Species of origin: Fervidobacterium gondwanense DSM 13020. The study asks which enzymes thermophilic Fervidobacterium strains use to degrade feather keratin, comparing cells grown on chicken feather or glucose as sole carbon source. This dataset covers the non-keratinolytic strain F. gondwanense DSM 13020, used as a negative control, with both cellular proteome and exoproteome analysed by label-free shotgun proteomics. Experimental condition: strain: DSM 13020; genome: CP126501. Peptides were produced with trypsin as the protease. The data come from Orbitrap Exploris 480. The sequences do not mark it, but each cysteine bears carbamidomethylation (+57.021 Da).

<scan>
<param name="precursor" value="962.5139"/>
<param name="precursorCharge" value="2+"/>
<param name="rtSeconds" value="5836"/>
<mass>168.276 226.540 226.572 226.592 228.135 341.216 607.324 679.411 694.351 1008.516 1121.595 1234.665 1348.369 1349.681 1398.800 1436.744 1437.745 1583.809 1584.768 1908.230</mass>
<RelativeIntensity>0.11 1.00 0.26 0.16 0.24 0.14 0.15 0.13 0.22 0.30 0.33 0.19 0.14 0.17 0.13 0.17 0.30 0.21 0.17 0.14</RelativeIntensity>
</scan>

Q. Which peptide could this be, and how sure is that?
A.
  GGIIFSDIINTVSPTYAR 99%

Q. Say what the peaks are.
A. y5 (607.324); y6 (694.351); y9 (1008.516); y10 (1121.595); y11 (1234.665); y12 (1349.681); y13 (1436.744); y14 (1583.809); b3 (228.135); b4 (341.216); y13 isotope (1437.745)